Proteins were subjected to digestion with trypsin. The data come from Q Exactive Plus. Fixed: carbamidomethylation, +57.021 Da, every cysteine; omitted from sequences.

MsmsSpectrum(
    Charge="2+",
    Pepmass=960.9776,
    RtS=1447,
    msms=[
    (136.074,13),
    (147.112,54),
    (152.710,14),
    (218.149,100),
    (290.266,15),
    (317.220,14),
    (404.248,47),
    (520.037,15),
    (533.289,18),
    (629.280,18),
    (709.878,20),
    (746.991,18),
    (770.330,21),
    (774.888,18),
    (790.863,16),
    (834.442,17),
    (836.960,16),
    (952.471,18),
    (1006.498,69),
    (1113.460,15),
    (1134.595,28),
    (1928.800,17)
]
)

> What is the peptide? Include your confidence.
GSTQENGIKGDSTIESVAK (prob. 99%)

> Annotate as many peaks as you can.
{"147.112": "y1", "218.149": "y2", "317.220": "y3", "404.248": "y4", "533.289": "y5", "629.280": "b13-H2O 2+", "709.878": "y14 2+", "770.330": "b8-NH3", "834.442": "y8", "952.471": "prec-NH3 2+", "1006.498": "y10", "1134.595": "y11"}